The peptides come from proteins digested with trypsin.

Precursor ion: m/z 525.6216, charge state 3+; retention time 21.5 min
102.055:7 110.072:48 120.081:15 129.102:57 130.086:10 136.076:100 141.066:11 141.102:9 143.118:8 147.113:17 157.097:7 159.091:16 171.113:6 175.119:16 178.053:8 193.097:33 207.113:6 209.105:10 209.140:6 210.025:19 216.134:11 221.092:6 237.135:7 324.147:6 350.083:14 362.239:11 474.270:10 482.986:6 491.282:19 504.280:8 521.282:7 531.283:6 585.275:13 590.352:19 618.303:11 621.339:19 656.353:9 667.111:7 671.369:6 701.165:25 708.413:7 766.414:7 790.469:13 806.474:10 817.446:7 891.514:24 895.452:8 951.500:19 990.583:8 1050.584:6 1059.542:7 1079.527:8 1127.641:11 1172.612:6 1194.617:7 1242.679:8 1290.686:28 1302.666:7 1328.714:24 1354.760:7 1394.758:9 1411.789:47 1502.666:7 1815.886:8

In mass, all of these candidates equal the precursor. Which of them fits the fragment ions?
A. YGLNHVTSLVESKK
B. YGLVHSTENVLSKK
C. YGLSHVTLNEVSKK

The answer is A.

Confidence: 0.99
Labelled peaks:
* 102.06 = immonium E
* 110.07 = immonium H
* 129.10 = y1-H2O+
* 130.09 = y1-NH3+
* 136.08 = immonium Y
* 143.12 = int(GL-CO)
* 147.11 = y1+
* 171.11 = int(GL)
* 193.10 = a2+
* 209.14 = int(HV-CO)
* 216.13 = int(SK)
* 221.09 = b2+
* 237.14 = int(HV)
* 362.24 = y3+
* 491.28 = y4+
* 585.28 = b5+
* 590.35 = y5+
* 790.47 = y7+
* 891.51 = y8+
* 990.58 = y9+
* 1127.64 = y10+
* 1354.76 = y12+
* 1394.76 = y13-NH3+
* 1411.79 = y13+